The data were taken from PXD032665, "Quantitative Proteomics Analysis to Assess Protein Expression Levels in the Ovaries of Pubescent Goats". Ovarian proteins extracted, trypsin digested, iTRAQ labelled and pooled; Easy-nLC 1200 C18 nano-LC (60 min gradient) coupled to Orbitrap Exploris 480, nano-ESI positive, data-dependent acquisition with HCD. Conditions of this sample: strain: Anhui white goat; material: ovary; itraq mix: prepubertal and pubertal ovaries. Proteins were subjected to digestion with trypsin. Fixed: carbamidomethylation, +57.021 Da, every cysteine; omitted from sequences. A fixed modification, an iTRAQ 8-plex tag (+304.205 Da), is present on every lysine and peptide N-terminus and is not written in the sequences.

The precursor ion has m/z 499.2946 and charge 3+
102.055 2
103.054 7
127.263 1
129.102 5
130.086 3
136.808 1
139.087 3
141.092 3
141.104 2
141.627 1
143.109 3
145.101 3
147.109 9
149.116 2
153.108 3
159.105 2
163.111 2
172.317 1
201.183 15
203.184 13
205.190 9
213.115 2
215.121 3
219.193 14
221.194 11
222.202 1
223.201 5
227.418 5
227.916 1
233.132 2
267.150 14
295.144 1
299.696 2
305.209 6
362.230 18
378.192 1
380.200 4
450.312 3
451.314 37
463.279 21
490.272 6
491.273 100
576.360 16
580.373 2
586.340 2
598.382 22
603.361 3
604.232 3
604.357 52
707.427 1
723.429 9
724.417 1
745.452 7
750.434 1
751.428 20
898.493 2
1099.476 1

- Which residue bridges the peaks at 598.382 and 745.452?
  The peaks are 147.070 apart, matching phenylalanine (F) with residue mass 147.068.

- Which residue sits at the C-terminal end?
  The residue is lysine (K).

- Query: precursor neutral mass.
  1494.862 Da, the result of (m/z minus 1.00728) times 3.

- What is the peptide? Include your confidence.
  GEIFFFK [probable]

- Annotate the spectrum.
  Imm-E = 102.055; internal-FF-CO = 267.150; internal-FF = 295.144; y2++ = 299.696; tag ion = 305.209; b1 = 362.230; y1 = 451.314; a2 = 463.279; b2 = 491.273; a3 = 576.360; y2-H2O = 580.373; b3-H2O = 586.340; y2 = 598.382; b3 = 604.357; a4 = 723.429; y3 = 745.452; b4 = 751.428; b5 = 898.493

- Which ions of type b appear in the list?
  b1, b2, b3, b4 and b5.

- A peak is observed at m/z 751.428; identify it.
  The ion b4 accounts for m/z 751.428: the first 4 residues (GEIF), charge 1+.

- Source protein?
  72 kDa type IV collagenase (MMP2, A0A452EUZ5), residues 484 to 490; the same sequence is also encoded elsewhere (other genes: 2).